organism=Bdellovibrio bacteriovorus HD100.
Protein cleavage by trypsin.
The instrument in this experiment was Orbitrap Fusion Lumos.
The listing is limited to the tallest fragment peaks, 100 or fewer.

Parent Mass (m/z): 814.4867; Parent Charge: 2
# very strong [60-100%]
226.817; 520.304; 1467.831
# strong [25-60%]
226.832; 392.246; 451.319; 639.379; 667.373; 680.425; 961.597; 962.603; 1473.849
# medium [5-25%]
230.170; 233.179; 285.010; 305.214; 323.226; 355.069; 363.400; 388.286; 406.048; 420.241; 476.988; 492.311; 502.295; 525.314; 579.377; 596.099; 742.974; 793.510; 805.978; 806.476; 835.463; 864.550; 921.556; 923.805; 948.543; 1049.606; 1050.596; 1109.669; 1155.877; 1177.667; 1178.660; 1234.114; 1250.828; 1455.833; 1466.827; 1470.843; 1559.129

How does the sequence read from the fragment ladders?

The precursor at m/z 814.4867, charge 2+, has a neutral mass of 1626.959 Da.

From the C-terminus, the y series, with water plus one proton (19.018) as its origin:
y1 451.319: +432.301 = K(+304.21)
y2 579.377: +128.058 = Q
y3 680.425: +101.048 = T
y4 793.510: +113.085 = L/I
y5 864.550: +71.040 = A
y6 961.597: +97.047 = P
Beyond the last y ion, up to the whole peptide (MH+): 666.37 = an open gap

b series (read from the N-terminus; start 1.007, a proton):
b1 392.246: +391.239 = S with the terminal +304.21
b2 520.304: +128.058 = Q
b3 667.373: +147.069 = F
b5 835.463: +168.090 = a gap that could be A + P
b6 948.543: +113.080 = L/I
Whole peptide (MH+, less water) minus the last b ion: 661.41 = an open gap

(tmtpro)-SQFPALTQK(tmtpro), calculated mass 1626.959 Da, is the peptide that was matched. The masses do not tell L from I, so that choice is not read from the ladders.

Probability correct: 99%
Explained peaks: 451.32 y1, 579.38 y2, 680.43 y3, 793.51 y4, 864.55 y5, 961.60 y6, 392.25 b1, 520.30 b2, 667.37 b3, 835.46 b5, 948.54 b6, 502.30 b2-H2O, 492.31 a2, 639.38 a3, 805.98 prec-NH3²⁺, 305.21 tag ion, 962.60 y6+i